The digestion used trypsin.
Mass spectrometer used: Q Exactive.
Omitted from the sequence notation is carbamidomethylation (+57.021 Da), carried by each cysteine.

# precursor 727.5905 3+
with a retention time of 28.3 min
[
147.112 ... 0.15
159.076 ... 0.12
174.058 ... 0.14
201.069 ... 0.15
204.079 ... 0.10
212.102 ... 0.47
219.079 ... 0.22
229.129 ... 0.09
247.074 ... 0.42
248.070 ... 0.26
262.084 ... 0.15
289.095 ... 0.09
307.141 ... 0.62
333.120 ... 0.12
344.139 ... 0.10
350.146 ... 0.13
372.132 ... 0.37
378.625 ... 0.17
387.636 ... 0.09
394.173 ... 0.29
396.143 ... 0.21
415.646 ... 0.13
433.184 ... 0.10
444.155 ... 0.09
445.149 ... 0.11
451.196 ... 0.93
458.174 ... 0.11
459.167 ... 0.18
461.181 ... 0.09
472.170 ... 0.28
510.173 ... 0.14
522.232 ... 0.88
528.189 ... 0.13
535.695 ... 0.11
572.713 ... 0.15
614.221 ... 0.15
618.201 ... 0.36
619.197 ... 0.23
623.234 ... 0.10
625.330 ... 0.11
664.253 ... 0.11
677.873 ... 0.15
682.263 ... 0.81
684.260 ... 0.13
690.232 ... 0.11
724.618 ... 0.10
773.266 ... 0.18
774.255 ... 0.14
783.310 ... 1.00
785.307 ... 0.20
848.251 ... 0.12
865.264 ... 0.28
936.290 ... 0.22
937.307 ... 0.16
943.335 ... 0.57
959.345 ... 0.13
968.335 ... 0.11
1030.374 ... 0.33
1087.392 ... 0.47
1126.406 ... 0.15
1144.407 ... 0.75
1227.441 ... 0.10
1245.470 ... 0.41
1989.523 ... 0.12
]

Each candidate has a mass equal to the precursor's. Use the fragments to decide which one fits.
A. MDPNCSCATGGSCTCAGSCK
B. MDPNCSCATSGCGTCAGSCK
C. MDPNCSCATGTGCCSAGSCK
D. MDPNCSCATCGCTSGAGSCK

Candidate A: MDPNCSCATGGSCTCAGSCK. b and y ions matched: 20 for A, 16 for B, 15 for C and 14 for D.

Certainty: 0.99
What each peak is:
y1: 147.112
y2: 307.141
y3: 394.173
y4: 451.196
y5: 522.232
y6: 682.263
y7: 783.310
y8: 943.335
y8(2+): 472.170
y9: 1030.374
y10: 1087.392
y11: 1144.407
y11(2+): 572.713
y12: 1245.470
y12(2+): 623.234
b2: 247.074
b4: 458.174
b5: 618.201
b7: 865.264
b8: 936.290
y4-H2O: 433.184
y6-H2O: 664.253
y6-NH3(2+): 333.120
y10-NH3(2+): 535.695
y11-H2O: 1126.406
y12-H2O: 1227.441
y12-H2O(2+): 614.221
y15-H2O(2+): 773.266
y18-NH3(2+): 959.345
a2: 219.079
int(TG): 159.076
int(PN): 212.102
int(CS): 248.070
int(CT): 262.084
int(CAG): 289.095
int(PNC): 372.132
int(PNCS): 459.167
int(PNCSC): 619.197
int(PNCSCA): 690.232